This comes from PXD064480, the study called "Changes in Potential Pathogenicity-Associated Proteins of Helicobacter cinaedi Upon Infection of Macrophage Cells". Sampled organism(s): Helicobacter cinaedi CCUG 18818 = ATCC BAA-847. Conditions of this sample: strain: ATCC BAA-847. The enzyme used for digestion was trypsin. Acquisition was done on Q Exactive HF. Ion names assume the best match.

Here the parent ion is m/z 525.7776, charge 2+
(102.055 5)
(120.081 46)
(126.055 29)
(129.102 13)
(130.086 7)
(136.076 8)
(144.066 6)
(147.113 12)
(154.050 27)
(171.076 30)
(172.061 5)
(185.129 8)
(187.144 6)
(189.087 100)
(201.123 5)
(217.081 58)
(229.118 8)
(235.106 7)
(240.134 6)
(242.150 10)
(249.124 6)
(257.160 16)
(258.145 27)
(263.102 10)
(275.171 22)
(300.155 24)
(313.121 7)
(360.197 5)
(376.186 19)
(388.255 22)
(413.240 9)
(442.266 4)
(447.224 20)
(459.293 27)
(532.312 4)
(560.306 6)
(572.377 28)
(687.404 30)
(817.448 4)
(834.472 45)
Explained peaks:
- 147.11: y1
- 275.17: y2
- 388.26: y3
- 459.29: y4
- 572.38: y5
- 687.40: y6
- 834.47: y7
- 217.08: b2
- 129.10: y1-H2O
- 130.09: y1-NH3
- 257.16: y2-H2O
- 258.15: y2-NH3
- 442.27: y4-NH3
- 817.45: y7-NH3
- 189.09: a2
- 185.13: internal-LA
- 201.12: internal-DL-CO
- 229.12: internal-DL
- 235.11: internal-FD-CO
- 242.15: internal-LQ
- 263.10: internal-FD
- 300.16: internal-DLA
- 376.19: internal-FDL
- 413.24: internal-DLAL
- 447.22: internal-FDLA
- 102.06: E immonium
- 120.08: F immonium
Best match: SEFDLALQK
Posterior probability: 0.99
Theoretical neutral mass: 1049.5393 Da
Matched intensity: 80%
Cleavages seen: 7 of 8
Order not fixed by the main ion series: S1-E2